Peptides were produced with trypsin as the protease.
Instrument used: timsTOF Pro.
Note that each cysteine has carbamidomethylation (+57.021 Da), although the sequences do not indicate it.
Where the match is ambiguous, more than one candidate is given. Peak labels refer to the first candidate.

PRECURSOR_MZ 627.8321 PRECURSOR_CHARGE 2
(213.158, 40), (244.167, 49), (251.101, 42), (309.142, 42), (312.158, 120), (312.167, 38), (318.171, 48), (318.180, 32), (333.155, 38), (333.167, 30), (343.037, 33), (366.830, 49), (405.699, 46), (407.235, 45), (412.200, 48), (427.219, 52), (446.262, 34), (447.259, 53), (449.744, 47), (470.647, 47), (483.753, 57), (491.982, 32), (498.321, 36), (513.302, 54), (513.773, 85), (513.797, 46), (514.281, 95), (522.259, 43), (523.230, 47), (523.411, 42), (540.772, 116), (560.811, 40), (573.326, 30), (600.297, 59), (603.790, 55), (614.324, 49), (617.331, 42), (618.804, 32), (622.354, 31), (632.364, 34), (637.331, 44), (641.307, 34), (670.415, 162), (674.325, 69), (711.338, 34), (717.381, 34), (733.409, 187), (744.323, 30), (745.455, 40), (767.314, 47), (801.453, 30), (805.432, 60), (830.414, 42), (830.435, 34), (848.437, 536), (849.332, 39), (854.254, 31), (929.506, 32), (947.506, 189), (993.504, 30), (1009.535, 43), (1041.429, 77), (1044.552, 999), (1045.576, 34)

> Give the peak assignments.
446.262 -> y4+; 632.364 -> y6+ +SV; 733.409 -> y7+ +T; 848.437 -> y8+ +D; 947.506 -> y9+ +V; 1044.552 -> y10+ +P; 407.235 -> b4+; 522.259 -> b5+ +D; 830.435 -> y8-H2O+; 929.506 -> y9-H2O+; 513.773 -> y10-H2O++; 213.158 -> internal-VI; 312.158 -> internal-PVD

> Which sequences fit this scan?
[Gln->pyro-Glu]-QVPVDTSVIGEK
Assignment confidence: 0.99
Close rivals: -

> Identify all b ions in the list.
b4 and b5.